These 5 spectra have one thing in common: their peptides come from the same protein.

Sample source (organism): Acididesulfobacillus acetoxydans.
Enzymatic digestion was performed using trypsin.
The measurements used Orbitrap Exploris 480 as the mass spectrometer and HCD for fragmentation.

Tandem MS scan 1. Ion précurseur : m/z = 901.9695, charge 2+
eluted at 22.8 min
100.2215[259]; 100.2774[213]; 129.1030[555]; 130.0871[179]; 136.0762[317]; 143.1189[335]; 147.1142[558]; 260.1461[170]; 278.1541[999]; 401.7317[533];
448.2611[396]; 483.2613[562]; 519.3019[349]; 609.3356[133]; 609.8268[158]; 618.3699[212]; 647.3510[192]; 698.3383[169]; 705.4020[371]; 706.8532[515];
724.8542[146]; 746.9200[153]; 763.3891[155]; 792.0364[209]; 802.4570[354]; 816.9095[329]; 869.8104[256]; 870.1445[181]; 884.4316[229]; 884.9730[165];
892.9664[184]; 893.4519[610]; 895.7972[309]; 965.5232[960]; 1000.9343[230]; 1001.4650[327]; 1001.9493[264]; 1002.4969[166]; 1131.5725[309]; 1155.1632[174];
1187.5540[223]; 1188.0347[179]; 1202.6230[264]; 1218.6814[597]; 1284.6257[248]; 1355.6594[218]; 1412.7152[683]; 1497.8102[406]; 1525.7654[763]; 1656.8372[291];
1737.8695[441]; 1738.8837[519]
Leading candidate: GINGNEPRYPSVAGIMK, secure
Interpreted peaks:
147.1142  y_1
278.1541  y_2
448.2611  y_4
519.3019  y_5
618.3699  y_6
705.4020  y_7
802.4570  y_8
401.7317  y_8^2
965.5232  y_9
483.2613  y_9^2
1218.6814  y_11
609.8268  y_11^2
816.9095  y_15^2
1001.4650  b_9
1284.6257  b_12
1355.6594  b_13
1412.7152  b_14
706.8532  b_14^2
1525.7654  b_15
763.3891  b_15^2
1656.8372  b_16
129.1030  y_1-H2O
130.0871  y_1-NH3
260.1461  y_2-H2O
698.3383  b_14-NH3^2
143.1189  a_2
892.9664  prec-H2O^2
893.4519  prec-NH3^2
136.0762  immonium Y

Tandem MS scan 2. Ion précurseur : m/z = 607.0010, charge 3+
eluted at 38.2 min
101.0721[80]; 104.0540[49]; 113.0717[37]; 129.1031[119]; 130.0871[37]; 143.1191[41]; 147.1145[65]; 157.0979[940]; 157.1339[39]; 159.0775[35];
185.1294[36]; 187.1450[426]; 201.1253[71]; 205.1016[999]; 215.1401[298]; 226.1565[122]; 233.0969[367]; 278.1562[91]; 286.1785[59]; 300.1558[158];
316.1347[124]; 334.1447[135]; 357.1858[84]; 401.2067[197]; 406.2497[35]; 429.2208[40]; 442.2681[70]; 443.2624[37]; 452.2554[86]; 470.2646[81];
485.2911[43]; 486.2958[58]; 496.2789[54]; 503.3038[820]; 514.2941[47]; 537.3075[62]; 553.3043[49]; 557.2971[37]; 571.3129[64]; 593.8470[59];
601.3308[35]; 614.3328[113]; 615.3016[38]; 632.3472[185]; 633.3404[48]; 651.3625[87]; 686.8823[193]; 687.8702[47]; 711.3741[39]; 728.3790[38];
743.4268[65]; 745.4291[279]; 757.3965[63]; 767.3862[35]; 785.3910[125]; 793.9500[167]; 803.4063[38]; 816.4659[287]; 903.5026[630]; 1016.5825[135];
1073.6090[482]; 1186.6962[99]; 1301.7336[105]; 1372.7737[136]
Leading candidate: TMTLADLGLSALEPKMK, secure
Interpreted peaks:
147.1145  y_1
278.1562  y_2
406.2497  y_3
503.3038  y_4
632.3472  y_5
745.4291  y_6
816.4659  y_7
903.5026  y_8
452.2554  y_8^2
1016.5825  y_9
1073.6090  y_10
537.3075  y_10^2
1186.6962  y_11
593.8470  y_11^2
1301.7336  y_12
651.3625  y_12^2
1372.7737  y_13
686.8823  y_13^2
743.4268  y_14^2
793.9500  y_15^2
233.0969  b_2
334.1447  b_3
803.4063  b_8
129.1031  y_1-H2O
130.0871  y_1-NH3
485.2911  y_4-H2O
614.3328  y_5-H2O
316.1347  b_3-H2O
429.2208  b_4-H2O
728.3790  b_7-H2O
785.3910  b_8-H2O
205.1016  a_2
601.3308  prec-NH3^3
157.1339  int LA-CO
159.0775  int SA
185.1294  int LA
187.1450  int TL-CO
201.1253  int LS
215.1401  int TL
226.1565  int PK
286.1785  int TLA
300.1558  int LAD
401.2067  int TLAD
104.0540  immonium M

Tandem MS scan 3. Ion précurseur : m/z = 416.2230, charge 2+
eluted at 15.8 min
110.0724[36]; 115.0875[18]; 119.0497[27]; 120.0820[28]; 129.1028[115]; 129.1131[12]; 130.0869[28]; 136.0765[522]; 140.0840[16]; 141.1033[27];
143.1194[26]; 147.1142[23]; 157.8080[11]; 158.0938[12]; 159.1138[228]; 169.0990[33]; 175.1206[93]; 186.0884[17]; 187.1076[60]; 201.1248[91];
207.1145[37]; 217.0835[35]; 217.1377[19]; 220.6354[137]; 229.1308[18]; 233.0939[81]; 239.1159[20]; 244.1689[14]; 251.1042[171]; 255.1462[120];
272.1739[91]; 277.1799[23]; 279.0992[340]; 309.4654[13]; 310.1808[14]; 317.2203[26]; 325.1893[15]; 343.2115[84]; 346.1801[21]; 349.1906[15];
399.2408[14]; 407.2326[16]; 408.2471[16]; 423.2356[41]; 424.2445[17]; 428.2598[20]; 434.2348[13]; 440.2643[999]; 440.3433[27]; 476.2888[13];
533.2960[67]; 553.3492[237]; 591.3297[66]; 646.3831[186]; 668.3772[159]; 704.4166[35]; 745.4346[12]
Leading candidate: YDLPAPR, secure
Interpreted peaks:
175.1206  y_1
272.1739  y_2
343.2115  y_3
440.2643  y_4
220.6354  y_4^2
553.3492  y_5
277.1799  y_5^2
668.3772  y_6
279.0992  b_2
158.0938  y_1-NH3
255.1462  y_2-NH3
423.2356  y_4-NH3
251.1042  a_2
141.1033  int PA-CO
169.0990  int PA
129.1131  immonium R
136.0765  immonium Y

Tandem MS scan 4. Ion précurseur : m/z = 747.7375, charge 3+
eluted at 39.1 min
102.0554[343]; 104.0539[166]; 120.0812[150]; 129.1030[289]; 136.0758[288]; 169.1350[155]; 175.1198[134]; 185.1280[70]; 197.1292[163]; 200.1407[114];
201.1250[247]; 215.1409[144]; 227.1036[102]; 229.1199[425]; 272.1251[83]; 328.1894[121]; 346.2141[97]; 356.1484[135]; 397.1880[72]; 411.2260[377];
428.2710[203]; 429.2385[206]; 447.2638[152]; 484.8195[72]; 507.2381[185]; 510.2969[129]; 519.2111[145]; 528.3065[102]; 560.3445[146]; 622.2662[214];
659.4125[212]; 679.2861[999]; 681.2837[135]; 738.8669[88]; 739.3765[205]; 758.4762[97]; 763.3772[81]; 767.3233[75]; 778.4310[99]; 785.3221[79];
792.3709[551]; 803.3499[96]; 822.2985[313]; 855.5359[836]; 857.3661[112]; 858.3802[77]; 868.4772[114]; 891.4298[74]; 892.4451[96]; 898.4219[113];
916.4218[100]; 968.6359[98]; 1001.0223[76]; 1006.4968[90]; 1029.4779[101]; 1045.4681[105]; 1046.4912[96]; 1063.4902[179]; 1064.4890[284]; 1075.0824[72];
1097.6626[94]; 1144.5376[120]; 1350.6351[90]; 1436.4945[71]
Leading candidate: EIDGGTETLEVELPVVLTAQK, secure
Interpreted peaks:
346.2141  y_3
447.2638  y_4
560.3445  y_5
659.4125  y_6
758.4762  y_7
855.5359  y_8
428.2710  y_8^2
968.6359  y_9
484.8195  y_9^2
1097.6626  y_10
803.3499  b_8
916.4218  b_9
1045.4681  b_10
1144.5376  b_11
129.1030  y_1-H2O
429.2385  y_4-H2O
785.3221  b_8-H2O
898.4219  b_9-H2O
102.0554  a_1
215.1409  a_2
Probable co-eluting peptide: VEVTVPEEYMGDVIGDMNSR, 3+, precursor 747.35. Ions: y_1 175.1198, b_2 229.1199, b_3 328.1894, y_4 507.2381, b_5 528.3065, y_5 622.2662, y_6 679.2861, y_7 792.3709, y_10 1063.4902

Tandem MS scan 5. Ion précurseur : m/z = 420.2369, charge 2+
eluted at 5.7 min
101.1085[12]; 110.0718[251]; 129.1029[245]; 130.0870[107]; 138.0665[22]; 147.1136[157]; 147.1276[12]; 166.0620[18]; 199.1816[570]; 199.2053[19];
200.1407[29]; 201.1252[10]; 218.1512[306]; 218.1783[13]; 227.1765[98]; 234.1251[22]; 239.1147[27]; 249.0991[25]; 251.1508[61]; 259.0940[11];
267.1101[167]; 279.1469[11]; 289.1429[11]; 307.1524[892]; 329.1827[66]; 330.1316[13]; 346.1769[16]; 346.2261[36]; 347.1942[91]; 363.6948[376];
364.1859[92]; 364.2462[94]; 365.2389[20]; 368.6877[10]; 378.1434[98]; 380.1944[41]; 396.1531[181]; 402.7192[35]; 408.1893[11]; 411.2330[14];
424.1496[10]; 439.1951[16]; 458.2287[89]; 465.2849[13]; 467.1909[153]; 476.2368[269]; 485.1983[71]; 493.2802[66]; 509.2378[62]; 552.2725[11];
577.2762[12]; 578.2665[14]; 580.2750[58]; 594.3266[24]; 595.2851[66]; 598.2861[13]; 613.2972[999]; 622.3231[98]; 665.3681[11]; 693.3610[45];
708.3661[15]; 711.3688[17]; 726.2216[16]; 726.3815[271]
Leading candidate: LLHEEAK, secure
Interpreted peaks:
147.1136  y_1
218.1512  y_2
347.1942  y_3
476.2368  y_4
613.2972  y_5
307.1524  y_5^2
726.3815  y_6
363.6948  y_6^2
227.1765  b_2
493.2802  b_4
622.3231  b_5
693.3610  b_6
129.1029  y_1-H2O
130.0870  y_1-NH3
200.1407  y_2-H2O
201.1252  y_2-NH3
329.1827  y_3-H2O
458.2287  y_4-H2O
595.2851  y_5-H2O
708.3661  y_6-H2O
346.2261  b_3-H2O
199.1816  a_2
465.2849  a_4
594.3266  a_5
665.3681  a_6
411.2330  prec-H2O^2
239.1147  int HE-CO
249.0991  int HE-H2O
251.1508  int LH
259.0940  int EE
267.1101  int HE
330.1316  int EEA
378.1434  int HEE-H2O
380.1944  int LHE
396.1531  int HEE
467.1909  int HEEA
509.2378  int LHEE
101.1085  immonium K
110.0718  immonium H

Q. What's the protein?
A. Electron transfer flavoprotein subunit beta (DEACI_0459, A0A8S0X370).

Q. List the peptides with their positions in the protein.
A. EIDGGTETLEVELPVVLTAQK (158-178), GINGNEPRYPSVAGIMK (179-195), TMTLADLGLSALEPKMK (203-219), YDLPAPR (223-229), LLHEEAK (249-255).

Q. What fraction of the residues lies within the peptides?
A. The peptides include 69 of the 257 residues of the protein (27%).